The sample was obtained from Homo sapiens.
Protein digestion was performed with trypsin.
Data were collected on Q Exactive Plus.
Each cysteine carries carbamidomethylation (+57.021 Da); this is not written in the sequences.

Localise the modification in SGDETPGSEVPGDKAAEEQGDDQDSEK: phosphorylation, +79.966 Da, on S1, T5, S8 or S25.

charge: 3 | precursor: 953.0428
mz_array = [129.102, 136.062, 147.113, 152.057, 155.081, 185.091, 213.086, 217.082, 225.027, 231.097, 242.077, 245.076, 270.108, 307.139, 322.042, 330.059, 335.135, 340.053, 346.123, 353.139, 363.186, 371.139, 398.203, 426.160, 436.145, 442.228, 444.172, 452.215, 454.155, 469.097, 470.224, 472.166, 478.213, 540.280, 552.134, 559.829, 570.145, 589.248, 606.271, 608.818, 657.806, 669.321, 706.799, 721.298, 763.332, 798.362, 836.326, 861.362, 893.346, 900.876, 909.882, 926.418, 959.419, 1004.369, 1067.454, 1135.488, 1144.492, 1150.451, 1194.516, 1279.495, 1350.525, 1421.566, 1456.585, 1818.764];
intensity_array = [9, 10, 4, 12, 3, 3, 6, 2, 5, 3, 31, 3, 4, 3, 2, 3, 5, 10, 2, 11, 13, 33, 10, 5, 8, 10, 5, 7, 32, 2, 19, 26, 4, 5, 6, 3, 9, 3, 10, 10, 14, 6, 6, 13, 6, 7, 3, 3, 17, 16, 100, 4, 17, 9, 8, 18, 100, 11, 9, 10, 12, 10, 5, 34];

It sits on S1: S[Phospho]GDETPGSEVPGDKAAEEQGDDQDSEK. The ion evidence from b2 at 225.027, b3 at 340.053 and b4 at 469.097 matches a modified S1 and not a modification on T5. Judged by b3 at 340.053, b5 at 570.145 and y22++ at 1144.492, the fit is to S1 and not to S8. Localization to S1 is in line with y17++ at 909.882, y22++ at 1144.492 and y17 at 1818.764; localization to S25 is not.

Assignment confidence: 99%
Annotated peaks: 129.10 [y1-H2O], 147.11 [y1], 155.08 [int. PG], 217.08 [int. SE], 225.03 [b2], 231.10 [y4-NH3++], 242.08 [b3-H3PO4], 245.08 [int. DE], 270.11 [int. PGD], 322.04 [b3-H2O], 340.05 [b3], 346.12 [int. DET], 363.19 [y3], 398.20 [int. PGDK], 444.17 [int. EEQG], 469.10 [b4], 470.22 [int. PGSEV], 472.17 [b5-H3PO4], 478.21 [y4], 540.28 [int. PGDKAA], 552.13 [b5-H2O], 570.15 [b5], 589.25 [y5-NH3], 606.27 [y5], 721.30 [y6], 836.33 [y7], 861.36 [y16++], 893.35 [y8], 900.88 [y17-H2O++], 909.88 [y17++], 959.42 [y18++], 1004.37 [y9-NH3], 1067.45 [y20++], 1135.49 [y22-H2O++], 1144.49 [y22++], 1150.45 [y10], 1279.50 [y11], 1350.53 [y12], 1421.57 [y13], 1818.76 [y17]